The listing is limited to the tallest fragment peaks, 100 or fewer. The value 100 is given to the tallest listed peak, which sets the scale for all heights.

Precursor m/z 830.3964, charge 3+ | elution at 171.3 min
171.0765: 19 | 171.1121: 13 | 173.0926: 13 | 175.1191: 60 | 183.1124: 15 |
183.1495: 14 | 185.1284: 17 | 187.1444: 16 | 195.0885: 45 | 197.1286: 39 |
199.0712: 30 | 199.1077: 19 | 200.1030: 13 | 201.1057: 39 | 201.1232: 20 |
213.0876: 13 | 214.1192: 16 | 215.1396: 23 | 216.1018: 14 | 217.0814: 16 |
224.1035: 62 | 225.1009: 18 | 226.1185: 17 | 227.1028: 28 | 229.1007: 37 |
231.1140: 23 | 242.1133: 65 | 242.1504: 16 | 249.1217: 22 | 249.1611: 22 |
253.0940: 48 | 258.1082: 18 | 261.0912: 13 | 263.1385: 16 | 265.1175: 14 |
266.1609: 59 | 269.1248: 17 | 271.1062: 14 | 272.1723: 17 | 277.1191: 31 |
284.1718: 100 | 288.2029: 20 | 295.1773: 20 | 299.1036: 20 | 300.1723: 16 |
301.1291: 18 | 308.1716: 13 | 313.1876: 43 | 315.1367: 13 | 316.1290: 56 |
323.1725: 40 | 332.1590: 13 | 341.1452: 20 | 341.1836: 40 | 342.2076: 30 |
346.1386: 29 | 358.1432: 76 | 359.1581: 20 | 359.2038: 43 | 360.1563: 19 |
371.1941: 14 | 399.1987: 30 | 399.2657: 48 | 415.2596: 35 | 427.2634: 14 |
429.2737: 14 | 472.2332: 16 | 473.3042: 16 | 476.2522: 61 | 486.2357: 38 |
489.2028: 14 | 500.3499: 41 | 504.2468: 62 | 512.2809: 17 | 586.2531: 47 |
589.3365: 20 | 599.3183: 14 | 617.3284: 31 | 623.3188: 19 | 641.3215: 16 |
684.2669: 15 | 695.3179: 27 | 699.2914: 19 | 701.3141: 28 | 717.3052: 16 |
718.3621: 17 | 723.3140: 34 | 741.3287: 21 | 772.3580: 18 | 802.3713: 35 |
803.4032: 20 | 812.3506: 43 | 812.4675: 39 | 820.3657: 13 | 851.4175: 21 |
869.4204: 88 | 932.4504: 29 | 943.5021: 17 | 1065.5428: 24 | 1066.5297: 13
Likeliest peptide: PGSVYIWEFESEPVPMELDHK (prob. 0.99)
Modified residues: none | Elemental formula: C115H165N25O35S | Calculated mass: 2488.1621 Da | Share of listed intensity explained: 40% | Cleavages seen: 13 of 20 | From protein: 5'-nucleotidase (CHLRE_03g180450v5, A0A2K3DXP6) | Cleavage: one end was not made by the enzyme | Order taken from the database: P1-S3, F9-E12, P13-V14, H20-K21
What each peak is:
200.1030 y3++
214.1192 a3
224.1035 b3-H2O
242.1133 b3
266.1609 y2-H2O
284.1718 y2
313.1876 a4
323.1725 b4-H2O
341.1836 b4
358.1432 internal PME
399.1987 y3
476.2522 a5
486.2357 b5-H2O
489.2028 internal MELD
504.2468 b5
512.2809 y4
586.2531 internal PMELD
589.3365 a6
599.3183 b6-H2O
617.3284 b6
623.3188 y5-H2O
641.3215 y5
723.3140 internal PMELDH
772.3580 y6
803.4032 b7
851.4175 y7-H2O
869.4204 y7
932.4504 b8
1065.5428 y9

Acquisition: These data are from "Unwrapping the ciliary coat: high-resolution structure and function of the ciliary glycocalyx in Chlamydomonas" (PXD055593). This sample is of Chlamydomonas reinhardtii origin. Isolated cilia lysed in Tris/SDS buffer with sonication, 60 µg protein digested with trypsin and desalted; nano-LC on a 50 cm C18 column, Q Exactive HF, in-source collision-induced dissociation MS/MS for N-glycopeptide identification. Sample details: strain: M32; genotype: wild type; material: isolated cilia. Proteins were digested with trypsin. Instrument = Q Exactive HF; fragmentation = HCD.